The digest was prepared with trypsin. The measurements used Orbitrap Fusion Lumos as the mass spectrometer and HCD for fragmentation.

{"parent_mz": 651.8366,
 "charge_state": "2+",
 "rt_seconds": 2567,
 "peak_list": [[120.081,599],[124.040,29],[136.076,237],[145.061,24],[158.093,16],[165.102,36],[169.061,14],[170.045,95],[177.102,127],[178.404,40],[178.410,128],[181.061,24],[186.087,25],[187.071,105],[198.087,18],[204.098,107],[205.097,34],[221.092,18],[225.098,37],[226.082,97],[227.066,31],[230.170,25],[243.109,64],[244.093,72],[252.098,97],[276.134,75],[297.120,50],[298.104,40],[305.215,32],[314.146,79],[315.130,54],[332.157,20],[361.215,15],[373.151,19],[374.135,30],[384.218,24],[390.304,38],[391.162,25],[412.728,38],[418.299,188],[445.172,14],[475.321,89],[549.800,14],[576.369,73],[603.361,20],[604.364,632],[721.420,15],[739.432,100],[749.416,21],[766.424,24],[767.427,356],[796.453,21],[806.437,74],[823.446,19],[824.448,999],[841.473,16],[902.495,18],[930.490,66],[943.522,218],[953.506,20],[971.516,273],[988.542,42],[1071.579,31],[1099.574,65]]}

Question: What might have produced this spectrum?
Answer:
* [+304.2071]-LGEYGFQNA, 99%

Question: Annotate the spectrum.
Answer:
m/z 120.08: immonium F
m/z 136.08: immonium Y
m/z 177.10: internal GF-28
m/z 186.09: y(2)-18
m/z 187.07: y(2)-17
m/z 204.10: y(2)
m/z 205.10: internal GF
m/z 221.09: internal YG
m/z 243.11: internal QN
m/z 276.13: internal FQ
m/z 305.22: tag ion
m/z 314.15: y(3)-18
m/z 315.13: y(3)-17
m/z 332.16: y(3)
m/z 390.30: a(1)
m/z 418.30: b(1)
m/z 475.32: b(2)
m/z 576.37: a(3)
m/z 604.36: b(3)
m/z 739.43: a(4)
m/z 749.42: b(4)-18
m/z 767.43: b(4)
m/z 796.45: a(5)
m/z 806.44: b(5)-18
m/z 824.45: b(5)
m/z 943.52: a(6)
m/z 953.51: b(6)-18
m/z 971.52: b(6)
m/z 1071.58: a(7)
m/z 1099.57: b(7)

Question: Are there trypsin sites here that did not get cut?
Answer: Missed cleavages: none.